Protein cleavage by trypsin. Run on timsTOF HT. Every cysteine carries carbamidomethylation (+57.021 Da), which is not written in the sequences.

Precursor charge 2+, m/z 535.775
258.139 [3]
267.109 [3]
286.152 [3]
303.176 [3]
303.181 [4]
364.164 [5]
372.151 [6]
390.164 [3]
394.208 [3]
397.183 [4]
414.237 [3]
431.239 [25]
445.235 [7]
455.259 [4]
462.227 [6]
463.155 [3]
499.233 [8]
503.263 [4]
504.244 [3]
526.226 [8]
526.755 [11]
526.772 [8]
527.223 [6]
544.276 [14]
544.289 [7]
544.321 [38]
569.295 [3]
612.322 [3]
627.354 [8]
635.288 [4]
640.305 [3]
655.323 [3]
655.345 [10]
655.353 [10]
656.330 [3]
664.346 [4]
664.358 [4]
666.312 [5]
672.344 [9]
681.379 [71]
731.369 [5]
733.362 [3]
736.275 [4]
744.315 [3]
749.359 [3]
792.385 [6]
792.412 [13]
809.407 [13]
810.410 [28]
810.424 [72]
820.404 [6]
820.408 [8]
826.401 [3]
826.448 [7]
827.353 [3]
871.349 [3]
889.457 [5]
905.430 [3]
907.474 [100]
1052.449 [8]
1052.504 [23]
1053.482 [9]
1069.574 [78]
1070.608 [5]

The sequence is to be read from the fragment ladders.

The 2+ precursor at m/z 535.775 corresponds to a neutral mass of 1069.535 Da.

y ions, from the C-terminus, starting at water plus a proton (19.018):
y2 303.176: +284.158 = a gap that fits Q + R (order open)
y3 431.239: +128.063 = Q
y4 544.321: +113.082 = L/I
y5 681.379: +137.058 = H
y6 810.424: +129.045 = E
y7 907.474: +97.050 = P
From the last y ion up to MH+: 163.07 = Y

Reading from the N-terminal end, the b series starts at a proton (1.007):
b 390.164: +389.157 = a gap that this step does not resolve
b 527.223: +137.059 = H
b 640.305: +113.082 = L/I
What is left from the last b ion to MH+ less water: 412.23 = a gap that this step does not resolve

Combined: YPEHLQ[284.158 Da]. These steps give only the mass of each gap. Leu and Ile weigh the same, so both are written L.

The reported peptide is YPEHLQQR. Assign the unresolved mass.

QR accounts for the 284.158 gap (calc. 284.160).
The whole peptide comes to 1069.530 Da, against 1069.535 measured.

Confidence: high, 99%
What each peak is:
- y(2), 303.176
- y(3), 431.239
- y(4), 544.321
- y(5), 681.379
- y(6), 810.424
- y(7), 907.474
- b(3), 390.164
- b(4), 527.223
- b(5), 640.305
- y(2)-17, 286.152
- y(5)-17, 664.358
- y(6)-18, 792.412
- y(7)-18, 889.457
- y(7)-18^2, 445.235
- b(3)-18, 372.151
- a(4), 499.233
- prec-18^2, 526.772
- int. EH, 267.109
- int. PEH, 364.164
- int. PEHLQQ, 733.362